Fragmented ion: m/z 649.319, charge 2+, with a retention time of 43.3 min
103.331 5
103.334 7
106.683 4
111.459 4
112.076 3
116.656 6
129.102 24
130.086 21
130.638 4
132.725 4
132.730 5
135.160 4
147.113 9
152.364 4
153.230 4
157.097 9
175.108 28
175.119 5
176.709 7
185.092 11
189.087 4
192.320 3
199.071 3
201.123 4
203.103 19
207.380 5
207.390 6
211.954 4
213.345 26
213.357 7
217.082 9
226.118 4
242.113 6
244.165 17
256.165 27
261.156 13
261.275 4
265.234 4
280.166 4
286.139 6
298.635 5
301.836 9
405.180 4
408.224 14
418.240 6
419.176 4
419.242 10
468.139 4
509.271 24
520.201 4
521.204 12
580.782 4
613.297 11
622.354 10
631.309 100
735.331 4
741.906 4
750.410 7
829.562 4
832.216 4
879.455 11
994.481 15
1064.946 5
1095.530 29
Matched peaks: y1 +K at 147.113, y2 +N at 261.156, y3 +F at 408.224, y4 +T at 509.271, y5 +I at 622.354, y6 +Q at 750.410, y7 +E at 879.455, y8 +N[+0.9840] at 994.481, y9 +T at 1095.530, b2 +TT at 203.103, b4 +TN[+0.9840] at 419.176, y1-H2O at 129.102, y1-NH3 at 130.086, b2-H2O at 185.092, b3-H2O at 286.139, a2 at 175.108
Top hit: TTTN[+0.9840]EQITFNK, secure, 99%
Calculated mass: 1296.6198 Da; Matched intensity: 38%; Backbone bonds with an ion: 9 of 10; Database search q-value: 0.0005; Protein match: Uncharacterized protein (AWC38_SpisGene19251, A0A2B4RJP6); Position in protein: 45-55; Protein's organism: Stylophora pistillata

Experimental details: The biological material was derived from Stylophora pistillata. The study maps spatial protein–protein interactions among the organic matrix proteins embedded in the skeleton of the stony coral Stylophora pistillata. Cleaned, powdered skeleton was chemically cross-linked with BS3, then decalcified in EDTA, giving EDTA-soluble and EDTA-insoluble protein fractions. Cross-linked peptides were identified by tandem mass spectrometry to build interaction networks. Experimental condition: material: skeleton (cleaned skeletal powder); treatment: BS3 cross-linking; extract: EDTA-soluble skeletal organic matrix. Proteolysis: trypsin. Note that the instrument was Q Exactive HF.